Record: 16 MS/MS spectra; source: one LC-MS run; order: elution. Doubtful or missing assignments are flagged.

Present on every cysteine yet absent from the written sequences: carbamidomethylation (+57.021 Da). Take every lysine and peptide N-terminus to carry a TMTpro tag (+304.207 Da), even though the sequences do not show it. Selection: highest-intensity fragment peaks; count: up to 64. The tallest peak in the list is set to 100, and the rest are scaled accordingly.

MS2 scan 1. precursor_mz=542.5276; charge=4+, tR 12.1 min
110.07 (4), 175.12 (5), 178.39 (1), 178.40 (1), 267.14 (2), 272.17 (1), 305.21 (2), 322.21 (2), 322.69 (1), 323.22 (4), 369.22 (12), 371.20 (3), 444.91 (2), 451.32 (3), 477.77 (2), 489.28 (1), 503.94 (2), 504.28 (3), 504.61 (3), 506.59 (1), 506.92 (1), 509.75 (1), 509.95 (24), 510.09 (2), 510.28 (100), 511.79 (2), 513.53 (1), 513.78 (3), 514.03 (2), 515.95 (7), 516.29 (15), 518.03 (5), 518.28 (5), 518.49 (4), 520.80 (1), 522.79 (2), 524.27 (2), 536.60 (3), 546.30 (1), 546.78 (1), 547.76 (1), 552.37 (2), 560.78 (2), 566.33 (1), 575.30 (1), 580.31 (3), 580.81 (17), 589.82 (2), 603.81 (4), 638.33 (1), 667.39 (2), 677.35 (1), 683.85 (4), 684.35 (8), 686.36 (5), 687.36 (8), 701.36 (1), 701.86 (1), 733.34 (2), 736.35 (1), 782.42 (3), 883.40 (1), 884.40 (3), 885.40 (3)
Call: RNS[Phospho]LQHHQDDTK (confidence 0.90)
Bond coverage: 5 of 11; Species: Homo sapiens
What each peak is: parent-H3PO4^4+ 13C 518.28 | parent-H3PO4^4+ 518.03 | Imm-H 110.07 | y4 782.42 | y1 451.32 | y2 552.37 | b6-H3PO4^2+ 511.79 | y3 667.39 | b6^2+ 560.78 | tag ion 305.21 | y6^2+ 524.27 | b3-H3PO4^2+ 322.69 | b9-H3PO4^2+ 701.86

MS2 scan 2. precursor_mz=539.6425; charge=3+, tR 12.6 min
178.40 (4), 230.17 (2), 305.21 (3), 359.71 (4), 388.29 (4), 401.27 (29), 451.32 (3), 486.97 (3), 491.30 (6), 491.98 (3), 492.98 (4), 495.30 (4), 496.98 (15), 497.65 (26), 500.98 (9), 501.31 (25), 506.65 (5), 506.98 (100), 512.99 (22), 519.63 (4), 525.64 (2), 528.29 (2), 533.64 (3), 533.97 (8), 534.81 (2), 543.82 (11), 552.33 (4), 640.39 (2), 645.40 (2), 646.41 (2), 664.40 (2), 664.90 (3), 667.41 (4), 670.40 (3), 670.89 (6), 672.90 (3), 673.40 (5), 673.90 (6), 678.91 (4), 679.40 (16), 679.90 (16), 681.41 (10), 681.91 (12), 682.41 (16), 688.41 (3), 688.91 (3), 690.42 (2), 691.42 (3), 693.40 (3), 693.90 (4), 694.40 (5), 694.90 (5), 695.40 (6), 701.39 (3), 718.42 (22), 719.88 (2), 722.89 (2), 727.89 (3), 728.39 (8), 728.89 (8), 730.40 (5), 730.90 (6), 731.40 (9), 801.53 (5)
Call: RTSS[Phospho]PPRK (confidence 0.75); alternatively RTS[Phospho]SPPRK (confidence 0.05); alternatively RT[Phospho]SSPPRK (confidence 0.05)
These differ only in where the modification sits.
Species: Homo sapiens
What each peak is for the first candidate: parent-H3PO4^3+ 506.98 | y4^2+ 401.27 | b4-H3PO4 718.42 | parent-NH3^3+ 533.97 | y4 801.53 | b4-H3PO4^2+ 359.71 | tag ion 305.21 | y1 451.32 | parent-H2O^3+ 533.64 | b7-H3PO4^2+ 534.81 | y6^2+ 528.29

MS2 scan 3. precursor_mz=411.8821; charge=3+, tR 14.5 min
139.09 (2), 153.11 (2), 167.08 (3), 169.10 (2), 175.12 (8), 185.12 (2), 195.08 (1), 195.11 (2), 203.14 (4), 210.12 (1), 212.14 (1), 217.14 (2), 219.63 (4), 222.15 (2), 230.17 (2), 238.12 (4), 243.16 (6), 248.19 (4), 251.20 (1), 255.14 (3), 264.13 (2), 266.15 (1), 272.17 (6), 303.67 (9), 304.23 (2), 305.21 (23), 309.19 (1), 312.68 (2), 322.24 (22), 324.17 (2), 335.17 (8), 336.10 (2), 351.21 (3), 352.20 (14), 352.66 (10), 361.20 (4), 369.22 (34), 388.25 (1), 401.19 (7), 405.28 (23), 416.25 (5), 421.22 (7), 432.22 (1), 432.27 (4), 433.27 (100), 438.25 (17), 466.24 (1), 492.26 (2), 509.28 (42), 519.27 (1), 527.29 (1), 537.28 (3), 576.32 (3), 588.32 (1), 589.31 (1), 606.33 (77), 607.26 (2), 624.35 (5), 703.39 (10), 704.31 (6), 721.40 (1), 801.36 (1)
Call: QPPAS[Phospho]PPR (confidence 0.99)
Bond coverage: 6 of 7; Species: Homo sapiens
What each peak is: b1 433.27 | y6-H3PO4 606.33 | y5-H3PO4 509.28 | y3 369.22 | tag ion 305.21 | a1 405.28 | y4-H3PO4 438.25 | y3-NH3 352.20 | y6^2+ 352.66 | y7-H3PO4 703.39 | y6-H3PO4^2+ 303.67 | y1 175.12 | y7^2+ 401.19 | y6 704.31 | y2 272.17 | y4-H3PO4^2+ 219.63 | y2-NH3 255.14 | y3-H2O 351.21 | y3^2+ 185.12 | int. PA 169.10 | y5 607.26 | int. PP 195.11 | int. PAS[Phospho] 336.10 | int. PPA 266.15 | y7 801.36

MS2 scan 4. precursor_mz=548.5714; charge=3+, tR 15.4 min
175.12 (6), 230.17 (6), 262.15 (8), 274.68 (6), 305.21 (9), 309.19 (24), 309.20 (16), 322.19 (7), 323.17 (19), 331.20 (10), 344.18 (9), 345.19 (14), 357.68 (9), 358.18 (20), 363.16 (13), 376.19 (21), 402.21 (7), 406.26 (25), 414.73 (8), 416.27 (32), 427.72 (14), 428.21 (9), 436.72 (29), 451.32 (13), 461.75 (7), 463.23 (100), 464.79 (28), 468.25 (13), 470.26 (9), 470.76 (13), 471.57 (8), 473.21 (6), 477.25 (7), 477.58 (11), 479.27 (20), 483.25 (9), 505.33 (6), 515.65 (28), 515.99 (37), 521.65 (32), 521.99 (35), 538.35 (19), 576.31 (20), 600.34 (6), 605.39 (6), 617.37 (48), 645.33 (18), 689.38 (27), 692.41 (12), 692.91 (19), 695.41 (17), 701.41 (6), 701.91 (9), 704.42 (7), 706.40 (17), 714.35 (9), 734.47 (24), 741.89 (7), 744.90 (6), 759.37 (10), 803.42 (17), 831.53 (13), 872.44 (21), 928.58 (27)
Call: TVS[Phospho]DNS[Phospho]LSNSR (confidence 0.99)
Bond coverage: 7 of 10; Species: Homo sapiens
What each peak is: y4 463.23 | b4-H3PO4 689.38 | b1 406.26 | y3 376.19 | y5 576.31 | y6-H3PO4^2+ 323.17 | y6-H3PO4 645.33 | b5-H3PO4 803.42 | y7-H3PO4 759.37 | tag ion 305.21 | y2 262.15 | b2 505.33 | y1 175.12

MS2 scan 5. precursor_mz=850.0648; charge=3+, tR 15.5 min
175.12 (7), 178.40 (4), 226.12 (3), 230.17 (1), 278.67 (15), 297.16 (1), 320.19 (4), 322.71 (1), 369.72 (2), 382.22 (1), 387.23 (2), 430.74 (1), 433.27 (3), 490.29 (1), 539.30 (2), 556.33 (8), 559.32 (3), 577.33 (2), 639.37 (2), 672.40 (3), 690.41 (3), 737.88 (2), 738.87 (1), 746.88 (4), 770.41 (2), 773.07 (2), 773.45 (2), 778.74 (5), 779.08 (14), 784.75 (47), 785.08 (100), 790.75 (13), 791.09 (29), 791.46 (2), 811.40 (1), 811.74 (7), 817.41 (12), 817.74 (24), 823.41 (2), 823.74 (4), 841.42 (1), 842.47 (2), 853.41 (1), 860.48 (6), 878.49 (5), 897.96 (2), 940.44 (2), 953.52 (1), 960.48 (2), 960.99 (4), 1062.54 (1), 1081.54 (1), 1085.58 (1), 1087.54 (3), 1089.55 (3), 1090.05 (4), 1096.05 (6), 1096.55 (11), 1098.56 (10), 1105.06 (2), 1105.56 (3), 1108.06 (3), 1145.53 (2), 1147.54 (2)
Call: QGSITS[Phospho]PQANEQSVT[Phospho]PQRR (confidence 0.85); alternatively QGSIT[Phospho]SPQANEQSVT[Phospho]PQRR (confidence 0.10)
These differ only in where the modification sits.
Bond coverage: 7 of 18; Species: Homo sapiens
What each peak is for the first candidate: parent-H3PO4^3+ 13C 817.74 | y4^2+ 278.67 | parent-H3PO4^3+ 817.41 | y4 556.33 | y1 175.12 | b6-H3PO4 860.48 | y5-H3PO4^2+ 320.19 | y13-H3PO4^2+ 746.88 | b1 433.27 | b3-H2O 559.32 | b4 690.41 | b4-H2O 672.40 | b3 577.33 | b5-H2O 773.45 | y4-NH3 539.30 | y5-H3PO4 639.37 | y6-H3PO4^2+ 369.72 | b6-H2O 940.44 | b5 791.46 | b8-H3PO4 1085.58 | int. PQA 297.16 | y8-H3PO4 953.52 | int. PQR 382.22 | b2 490.29

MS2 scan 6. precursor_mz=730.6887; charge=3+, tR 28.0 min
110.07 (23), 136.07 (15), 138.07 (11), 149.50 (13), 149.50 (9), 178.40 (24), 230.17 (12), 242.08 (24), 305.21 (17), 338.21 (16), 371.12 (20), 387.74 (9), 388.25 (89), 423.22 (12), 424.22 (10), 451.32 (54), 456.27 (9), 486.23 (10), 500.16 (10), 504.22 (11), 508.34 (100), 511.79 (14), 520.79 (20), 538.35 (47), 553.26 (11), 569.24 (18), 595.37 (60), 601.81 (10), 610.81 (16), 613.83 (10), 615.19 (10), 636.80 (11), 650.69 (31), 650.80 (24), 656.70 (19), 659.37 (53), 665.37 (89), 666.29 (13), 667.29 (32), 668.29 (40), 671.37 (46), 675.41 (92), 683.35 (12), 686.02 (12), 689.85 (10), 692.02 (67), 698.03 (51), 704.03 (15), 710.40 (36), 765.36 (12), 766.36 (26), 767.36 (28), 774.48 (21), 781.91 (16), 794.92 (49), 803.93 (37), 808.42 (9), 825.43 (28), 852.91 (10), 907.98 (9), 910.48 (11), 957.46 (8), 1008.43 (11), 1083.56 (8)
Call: T[Phospho]PLTS[Phospho]ADEHVHSK (confidence 0.55); alternatively T[Phospho]PLT[Phospho]SADEHVHSK (confidence 0.40)
These differ only in where the modification sits.
Species: Homo sapiens
What each peak is for the first candidate: y3 675.41 | y1 451.32 | parent-H3PO4^3+ 698.03 | y2 538.35 | y12-H3PO4^2+ 803.93 | Imm-H 110.07 | y4 774.48 | y6^2+ 520.79 | tag ion 305.21 | y3^2+ 338.21 | y6-H2O^2+ 511.79 | y12^2+ 852.91 | b1 486.23 | y8^2+ 613.83 | y5^2+ 456.27 | y4^2+ 387.74

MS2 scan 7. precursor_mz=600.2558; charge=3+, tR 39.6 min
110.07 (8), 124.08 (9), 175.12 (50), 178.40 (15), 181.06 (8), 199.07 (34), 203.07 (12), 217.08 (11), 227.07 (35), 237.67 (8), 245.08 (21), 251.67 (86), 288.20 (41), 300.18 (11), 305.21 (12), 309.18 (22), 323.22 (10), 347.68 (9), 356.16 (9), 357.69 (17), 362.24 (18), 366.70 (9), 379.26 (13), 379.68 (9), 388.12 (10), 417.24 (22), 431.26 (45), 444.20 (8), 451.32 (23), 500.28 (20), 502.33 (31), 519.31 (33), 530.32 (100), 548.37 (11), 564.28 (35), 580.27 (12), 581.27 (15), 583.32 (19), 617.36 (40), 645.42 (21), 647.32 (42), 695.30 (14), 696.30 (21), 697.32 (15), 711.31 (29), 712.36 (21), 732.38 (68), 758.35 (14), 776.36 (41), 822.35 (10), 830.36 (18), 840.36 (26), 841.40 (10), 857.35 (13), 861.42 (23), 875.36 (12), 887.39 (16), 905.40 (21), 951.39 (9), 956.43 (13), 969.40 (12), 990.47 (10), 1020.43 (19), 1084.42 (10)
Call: GS[Phospho]VSDEEM[Oxidation]M[Oxidation]ELR (confidence 0.99)
Bond coverage: 9 of 11; Species: Homo sapiens
What each peak is: b3-H3PO4 530.32 | b5-H3PO4 732.38 | y1 175.12 | b2-H3PO4 431.26 | y5-CH4SO 647.32 | y6-CH4SO 776.36 | y2 288.20 | b4-H3PO4 617.36 | int. DE-H2O 227.07 | y4 564.28 | y5 711.31 | y6 840.36 | b6-H3PO4 861.42 | y3 417.24 | y7-CH4SO 905.40 | int. DE 245.08 | y4-CH4SO 500.28 | y8-CH4SO 1020.43 | b5 830.36 | b1 362.24 | b4-H2O 697.32 | tag ion 305.21 | int. SD 203.07 | y7 969.40 | int. DE-CO 217.08 | y8 1084.42 | y6-H2O 822.35 | b7-H3PO4 990.47 | y7-H2O 951.39 | y5^2+ 356.16

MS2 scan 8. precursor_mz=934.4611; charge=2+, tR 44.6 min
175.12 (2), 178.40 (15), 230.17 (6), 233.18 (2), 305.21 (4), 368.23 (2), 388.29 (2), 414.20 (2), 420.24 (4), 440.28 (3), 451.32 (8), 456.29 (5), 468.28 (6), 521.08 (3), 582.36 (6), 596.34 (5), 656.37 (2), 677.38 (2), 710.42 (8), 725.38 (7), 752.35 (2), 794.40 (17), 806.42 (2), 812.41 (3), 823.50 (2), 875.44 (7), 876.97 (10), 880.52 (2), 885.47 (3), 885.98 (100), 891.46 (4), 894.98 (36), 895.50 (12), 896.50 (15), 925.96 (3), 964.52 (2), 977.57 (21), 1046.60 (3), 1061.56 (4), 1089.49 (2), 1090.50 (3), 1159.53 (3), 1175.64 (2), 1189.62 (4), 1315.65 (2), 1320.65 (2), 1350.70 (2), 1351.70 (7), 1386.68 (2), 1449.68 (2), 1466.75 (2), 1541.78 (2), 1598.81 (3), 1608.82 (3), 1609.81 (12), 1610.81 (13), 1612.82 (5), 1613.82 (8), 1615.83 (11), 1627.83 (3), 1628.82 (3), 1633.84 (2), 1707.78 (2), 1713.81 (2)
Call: DSGLES[Phospho]PAAAEAPLR (confidence 0.90)
Bond coverage: 7 of 14; Species: Homo sapiens
What each peak is: y9 895.50 | b6-H3PO4 875.44 | y4 456.29 | tag ion 305.21 | b1 420.24 | parent-H3PO4^2+ 885.47 | y14-H3PO4 1350.70 | b4 677.38 | y1 175.12 | y3-NH3 368.23 | y6 656.37 | b5 806.42 | y10-H3PO4 964.52

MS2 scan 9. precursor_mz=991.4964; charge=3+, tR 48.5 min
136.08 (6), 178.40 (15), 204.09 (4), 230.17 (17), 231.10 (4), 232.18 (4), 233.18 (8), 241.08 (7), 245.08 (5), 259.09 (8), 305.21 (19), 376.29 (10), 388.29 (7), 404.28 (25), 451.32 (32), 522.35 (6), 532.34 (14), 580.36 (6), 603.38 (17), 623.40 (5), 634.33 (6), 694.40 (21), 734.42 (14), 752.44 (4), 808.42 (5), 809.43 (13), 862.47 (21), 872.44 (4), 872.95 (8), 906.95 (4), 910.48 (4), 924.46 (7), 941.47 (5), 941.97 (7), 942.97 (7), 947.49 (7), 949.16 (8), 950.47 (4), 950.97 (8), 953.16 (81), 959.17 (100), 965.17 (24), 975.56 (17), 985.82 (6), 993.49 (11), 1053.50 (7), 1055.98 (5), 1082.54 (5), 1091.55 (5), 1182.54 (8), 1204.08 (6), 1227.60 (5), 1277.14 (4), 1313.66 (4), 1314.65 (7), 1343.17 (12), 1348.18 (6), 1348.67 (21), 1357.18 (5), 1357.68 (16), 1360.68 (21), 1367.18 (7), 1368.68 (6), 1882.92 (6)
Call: VQAMQISS[Phospho]EKEEDDNEK (confidence 0.80); alternatively VQAMQIS[Phospho]SEKEEDDNEK (confidence 0.20)
These differ only in where the modification sits.
Species: Homo sapiens
What each peak is for the first candidate: y1 451.32 | b1 404.28 | b5 862.47 | y3 694.40 | tag ion 305.21 | b3 603.38 | b6 975.56 | b2 532.34 | b4 734.42 | y4 809.43 | a1 376.29 | y9^2+ 13C 872.95 | y7 1182.54 | y11-H3PO4^2+ 13C 950.97 | y5 924.46 | y6 1053.50 | parent-NH3^3+ 985.82 | y2 580.36 | y9^2+ 872.44 | y10-H3PO4^2+ 906.95 | y11-H3PO4^2+ 950.47

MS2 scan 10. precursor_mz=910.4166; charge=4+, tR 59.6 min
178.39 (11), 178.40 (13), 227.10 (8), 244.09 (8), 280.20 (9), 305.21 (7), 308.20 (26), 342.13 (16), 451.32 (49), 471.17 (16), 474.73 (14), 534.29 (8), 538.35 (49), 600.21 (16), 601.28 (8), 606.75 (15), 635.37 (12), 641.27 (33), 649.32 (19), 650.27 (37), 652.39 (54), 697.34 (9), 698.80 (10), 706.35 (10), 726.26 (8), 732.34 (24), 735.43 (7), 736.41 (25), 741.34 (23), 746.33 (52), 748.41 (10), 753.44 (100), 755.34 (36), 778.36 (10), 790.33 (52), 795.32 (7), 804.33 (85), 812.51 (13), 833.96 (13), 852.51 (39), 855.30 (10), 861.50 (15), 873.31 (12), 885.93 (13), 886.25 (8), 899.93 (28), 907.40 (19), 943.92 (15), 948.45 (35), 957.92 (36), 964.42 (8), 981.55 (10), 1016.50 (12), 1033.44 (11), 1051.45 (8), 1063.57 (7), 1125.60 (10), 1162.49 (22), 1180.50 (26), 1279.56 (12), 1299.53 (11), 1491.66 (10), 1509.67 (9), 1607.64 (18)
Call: ERECS[Phospho]PS[Phospho]SPLPPLPEDEEGSEVTNSK (confidence 0.70); alternatively ERECS[Phospho]PSS[Phospho]PLPPLPEDEEGSEVTNSK (confidence 0.25)
These differ only in where the modification sits.
Species: Homo sapiens
What each peak is for the first candidate: y4 753.44 | b10^2+ 804.33 | y3 652.39 | y2 538.35 | y1 451.32 | y5 852.51 | b8-H3PO4^2+ 650.27 | b13^2+ 957.92 | b10-H3PO4^2+ 755.34 | b5-H3PO4 948.45 | int. PLP 308.20 | y4-NH3 736.41 | y11-NH3^2+ 741.34 | int. PPLPED 649.32 | b10 1607.64 | int. PEDEE 600.21 | int. PED 342.13 | int. PEDE 471.17 | b7-H3PO4^2+ 606.75 | b5-H3PO4^2+ 474.73 | y3-NH3 635.37 | y16^2+ 1016.50 | b8-H3PO4 1299.53 | b9-H3PO4^2+ 698.80 | y8 1125.60 | y6 981.55 | b10-H3PO4 1509.67 | int. PE 227.10 | int. PPLPE 534.29 | y4-H2O 735.43 | tag ion 305.21 | b10-H2O^2+ 795.32

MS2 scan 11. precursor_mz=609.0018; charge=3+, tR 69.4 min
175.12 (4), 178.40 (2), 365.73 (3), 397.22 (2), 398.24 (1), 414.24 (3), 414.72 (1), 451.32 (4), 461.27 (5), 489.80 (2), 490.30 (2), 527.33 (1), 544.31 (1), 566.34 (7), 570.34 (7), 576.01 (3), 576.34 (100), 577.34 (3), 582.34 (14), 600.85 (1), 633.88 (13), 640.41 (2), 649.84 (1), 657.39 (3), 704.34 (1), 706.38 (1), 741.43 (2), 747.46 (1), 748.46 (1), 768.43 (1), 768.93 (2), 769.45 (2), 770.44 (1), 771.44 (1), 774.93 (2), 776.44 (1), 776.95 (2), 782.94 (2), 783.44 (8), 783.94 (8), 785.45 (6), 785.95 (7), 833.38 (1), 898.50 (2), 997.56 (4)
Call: SS[Phospho]IRVEEIIPAAR (confidence 0.75); alternatively S[Phospho]SIRVEEIIPAAR (confidence 0.25)
These differ only in where the modification sits.
Species: Homo sapiens
What each peak is for the first candidate: parent-H3PO4^3+ 576.34 | y11^2+ 633.88 | b2-H3PO4 461.27 | y9 997.56 | y1 175.12 | b9-H3PO4^2+ 657.39 | y4 414.24 | y10^2+ 577.34 | b4-H3PO4^2+ 365.73 | y7 769.45 | y8 898.50 | b12-H3PO4^2+ 776.95 | y4-NH3 397.22 | b11-H3PO4^2+ 741.43 | y6 640.41 | b9^2+ 706.38 | b7-H3PO4^2+ 544.31 | b8-H3PO4^2+ 600.85 | b8^2+ 649.84 | b4^2+ 414.72 | y5 527.33

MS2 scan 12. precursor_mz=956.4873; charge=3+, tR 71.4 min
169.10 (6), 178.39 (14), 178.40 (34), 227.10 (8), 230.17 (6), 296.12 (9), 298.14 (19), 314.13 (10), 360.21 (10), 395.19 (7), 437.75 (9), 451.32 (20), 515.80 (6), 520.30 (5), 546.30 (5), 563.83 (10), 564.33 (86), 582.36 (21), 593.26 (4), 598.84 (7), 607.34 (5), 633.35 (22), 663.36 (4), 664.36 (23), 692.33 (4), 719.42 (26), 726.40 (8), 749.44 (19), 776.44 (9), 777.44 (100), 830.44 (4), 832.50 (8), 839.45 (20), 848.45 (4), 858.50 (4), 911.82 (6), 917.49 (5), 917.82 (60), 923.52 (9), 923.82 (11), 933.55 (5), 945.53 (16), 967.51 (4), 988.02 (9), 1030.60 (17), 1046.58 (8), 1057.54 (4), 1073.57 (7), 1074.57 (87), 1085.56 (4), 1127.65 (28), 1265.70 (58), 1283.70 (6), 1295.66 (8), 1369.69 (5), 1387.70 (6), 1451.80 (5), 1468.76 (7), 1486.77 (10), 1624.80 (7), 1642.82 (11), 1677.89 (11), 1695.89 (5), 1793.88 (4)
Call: NTSGLPAEPESVSS[Phospho]PPTLHMK (confidence 0.98)
Bond coverage: 15 of 20; Species: Homo sapiens
What each peak is: b5 777.44 | b8 1074.57 | y7^2+ 564.33 | y7 1127.65 | y3 719.42 | b4 664.36 | y2 582.36 | y1 451.32 | int. PAE 298.14 | a5 749.44 | y6 1030.60 | b7 945.53 | b14-H3PO4 1642.82 | parent-H3PO4^3+ 923.82 | int. PES 314.13 | y3^2+ 360.21 | b12 1486.77 | int. PES-H2O 296.12 | a8 1046.58 | int. EP 227.10 | y4 832.50 | y8-H3PO4^2+ 598.84 | int. PAEP 395.19 | b12-H2O 1468.76 | b11 1387.70 | y9-H3PO4 1283.70 | y6^2+ 515.80 | int. PA 169.10 | y5 933.55 | y13-H3PO4 1695.89 | int. PPTLH 546.30 | b3 607.34 | b2 520.30 | b11-H2O 1369.69 | b8-NH3 1057.54 | y13 1793.88 | y13-H3PO4^2+ 848.45

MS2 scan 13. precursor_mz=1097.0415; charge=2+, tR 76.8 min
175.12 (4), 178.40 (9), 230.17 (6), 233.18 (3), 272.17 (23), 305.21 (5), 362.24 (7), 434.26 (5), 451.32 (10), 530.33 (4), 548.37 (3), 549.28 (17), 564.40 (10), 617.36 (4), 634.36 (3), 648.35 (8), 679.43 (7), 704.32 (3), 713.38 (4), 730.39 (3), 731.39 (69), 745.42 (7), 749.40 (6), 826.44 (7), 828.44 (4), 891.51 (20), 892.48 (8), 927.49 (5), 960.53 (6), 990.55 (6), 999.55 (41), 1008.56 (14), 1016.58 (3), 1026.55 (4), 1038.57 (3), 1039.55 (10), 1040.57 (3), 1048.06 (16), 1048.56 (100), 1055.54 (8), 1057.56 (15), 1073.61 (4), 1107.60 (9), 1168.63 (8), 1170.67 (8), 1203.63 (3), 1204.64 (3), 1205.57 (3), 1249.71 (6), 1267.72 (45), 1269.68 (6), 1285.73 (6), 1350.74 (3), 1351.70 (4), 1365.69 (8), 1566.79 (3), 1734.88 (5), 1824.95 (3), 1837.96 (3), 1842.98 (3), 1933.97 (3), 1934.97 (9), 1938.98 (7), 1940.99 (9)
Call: GPASQFYITPSTSLS[Phospho]PR (confidence 0.65); alternatively GPASQFYITPSTS[Phospho]LSPR (confidence 0.10); alternatively GPASQFYITPS[Phospho]TSLSPR (confidence 0.10)
These differ only in where the modification sits.
Species: Homo sapiens
What each peak is for the first candidate: y2 272.17 | parent-H3PO4^2+ 1048.06 | b7 1055.54 | b8 1168.63 | b6 892.48 | b1 362.24 | y8-H3PO4 826.44 | b5 745.42 | b9 1269.68 | y9-H3PO4 927.49 | tag ion 305.21 | b4 617.36 | b3 530.33 | y1 175.12 | y11-H3PO4 13C 1204.64 | y11-H3PO4 1203.63 | y10-H3PO4 1040.57

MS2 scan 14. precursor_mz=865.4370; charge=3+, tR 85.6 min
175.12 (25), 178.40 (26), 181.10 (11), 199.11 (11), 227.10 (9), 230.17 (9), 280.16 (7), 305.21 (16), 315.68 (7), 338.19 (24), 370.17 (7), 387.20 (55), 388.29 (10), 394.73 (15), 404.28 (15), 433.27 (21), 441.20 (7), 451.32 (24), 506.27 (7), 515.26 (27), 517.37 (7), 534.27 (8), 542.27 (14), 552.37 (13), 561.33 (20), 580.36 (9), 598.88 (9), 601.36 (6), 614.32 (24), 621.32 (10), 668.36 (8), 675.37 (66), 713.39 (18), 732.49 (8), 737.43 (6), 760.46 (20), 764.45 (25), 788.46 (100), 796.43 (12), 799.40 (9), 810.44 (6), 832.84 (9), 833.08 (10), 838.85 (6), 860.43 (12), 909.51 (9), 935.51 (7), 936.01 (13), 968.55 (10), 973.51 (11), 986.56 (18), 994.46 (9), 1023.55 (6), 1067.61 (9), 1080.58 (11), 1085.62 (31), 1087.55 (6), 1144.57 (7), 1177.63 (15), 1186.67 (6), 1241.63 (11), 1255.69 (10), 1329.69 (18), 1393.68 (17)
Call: QQNLPTVTS[Phospho]PGNLM[Oxidation]VVQPDR (confidence 0.98)
Bond coverage: 17 of 19; Species: Homo sapiens
What each peak is: b4 788.46 | b3 675.37 | y3 387.20 | b7 1085.62 | y4 515.26 | y1 175.12 | y5 614.32 | b1 433.27 | a4 760.46 | b2 561.33 | b6 986.56 | y6 713.39 | tag ion 305.21 | y11-CH4SO 1177.63 | y7-CH4SO 796.43 | y7 860.43 | int. PT-H2O 181.10 | int. PT 199.11 | y10-CH4SO 1080.58 | y11 1241.63 | y8 973.51 | b9-H3PO4 1255.69 | b6-H2O 968.55 | y11^2+ 621.32 | b7-H2O 1067.61 | y8-CH4SO 909.51 | y10 1144.57 | y3-NH3 370.17 | b8 1186.67 | y9-CH4SO 1023.55 | y9 1087.55

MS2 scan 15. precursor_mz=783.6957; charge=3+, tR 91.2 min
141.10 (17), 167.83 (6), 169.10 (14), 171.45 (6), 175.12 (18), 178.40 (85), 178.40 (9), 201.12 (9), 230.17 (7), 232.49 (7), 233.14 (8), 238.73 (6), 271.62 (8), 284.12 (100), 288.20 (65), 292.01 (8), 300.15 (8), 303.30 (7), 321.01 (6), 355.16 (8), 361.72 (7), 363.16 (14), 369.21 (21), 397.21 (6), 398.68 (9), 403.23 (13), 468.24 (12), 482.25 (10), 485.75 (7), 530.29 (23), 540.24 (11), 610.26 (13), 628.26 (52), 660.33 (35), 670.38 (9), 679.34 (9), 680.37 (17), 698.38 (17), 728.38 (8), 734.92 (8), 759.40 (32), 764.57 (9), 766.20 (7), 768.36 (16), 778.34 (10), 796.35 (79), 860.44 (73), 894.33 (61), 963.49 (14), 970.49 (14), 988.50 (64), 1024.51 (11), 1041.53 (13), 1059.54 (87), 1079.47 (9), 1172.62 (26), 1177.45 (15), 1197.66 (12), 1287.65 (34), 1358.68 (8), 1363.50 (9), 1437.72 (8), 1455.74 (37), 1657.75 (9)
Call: SS[Phospho]S[Phospho]PAPADIAQTVQEDLR (confidence 0.45); alternatively S[Phospho]SS[Phospho]PAPADIAQTVQEDLR (confidence 0.35); alternatively S[Phospho]S[Phospho]SPAPADIAQTVQEDLR (confidence 0.15)
These differ only in where the modification sits.
Species: Homo sapiens
What each peak is for the first candidate: int. PAD 284.12 | y9 1059.54 | b5-H3PO4 796.35 | y7 860.44 | y2 288.20 | y8 988.50 | b5 894.33 | b3-H3PO4 628.26 | y13 1455.74 | y5 660.33 | y11 1287.65 | y6 759.40 | y10 1172.62 | y1 175.12 | int. PA-CO 141.10 | b8 1177.45 | int. PA 169.10 | y8-H2O 970.49 | y9-H2O 1041.53 | y3 403.23 | int. PADIA 468.24 | b8-H3PO4 1079.47 | int. TV 201.12 | y12 1358.68 | y13-H2O 1437.72 | int. ADI 300.15 | y13^2+ 728.38 | int. APAD 355.16 | y8-H2O^2+ 485.75 | int. PADI 397.21

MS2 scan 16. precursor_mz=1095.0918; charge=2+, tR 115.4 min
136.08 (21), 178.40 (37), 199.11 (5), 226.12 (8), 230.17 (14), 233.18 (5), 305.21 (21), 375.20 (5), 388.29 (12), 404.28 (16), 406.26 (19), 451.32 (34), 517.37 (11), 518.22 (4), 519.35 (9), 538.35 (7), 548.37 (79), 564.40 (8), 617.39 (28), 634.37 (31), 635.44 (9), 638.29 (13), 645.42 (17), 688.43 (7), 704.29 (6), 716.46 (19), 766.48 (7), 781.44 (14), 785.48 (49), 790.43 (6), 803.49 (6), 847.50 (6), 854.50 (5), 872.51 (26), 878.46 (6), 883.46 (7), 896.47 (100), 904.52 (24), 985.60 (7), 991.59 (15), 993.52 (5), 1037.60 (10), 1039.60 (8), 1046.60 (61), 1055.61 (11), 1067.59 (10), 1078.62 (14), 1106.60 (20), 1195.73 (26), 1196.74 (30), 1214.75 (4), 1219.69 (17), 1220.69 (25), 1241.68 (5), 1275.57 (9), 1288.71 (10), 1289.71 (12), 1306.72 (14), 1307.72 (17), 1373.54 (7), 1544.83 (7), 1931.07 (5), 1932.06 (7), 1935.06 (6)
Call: TLDFDPLLSPAS[Phospho]PK (confidence 0.99)
Bond coverage: 11 of 13; Species: Homo sapiens
What each peak is: b5 896.47 | y2 548.37 | y5-H3PO4 785.48 | y1 451.32 | b3 634.37 | y9-H3PO4 13C 1196.74 | y3-H3PO4 617.39 | y9-H3PO4 1195.73 | y6-H3PO4 872.51 | b8 13C 1220.69 | tag ion 305.21 | b7 1106.60 | b1 406.26 | b8 1219.69 | b9 13C 1307.72 | b9 1306.72 | b4 781.44 | b9-H2O 13C 1289.71 | b9-H2O 1288.71 | b2 519.35 | y4-H3PO4 688.43 | y7-H3PO4 985.60 | y5 883.46 | b5-H2O 878.46 | b6 993.52

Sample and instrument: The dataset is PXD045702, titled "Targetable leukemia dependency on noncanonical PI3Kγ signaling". Taxonomy: Homo sapiens. Urea lysis, reduction/alkylation, LysC/trypsin digestion, TMTpro-18plex labelling, Fe-NTA phosphopeptide enrichment (mini-phos), StageTip desalting; nanoLC on Accucore C18 column, Orbitrap Fusion Lumos with FAIMSpro, high-resolution MS2. The sample: extract: phosphopeptide enrichment (Fe-NTA). Protein cleavage by trypsin. The mass spectrometer used was Orbitrap Fusion Lumos, with HCD as the fragmentation method.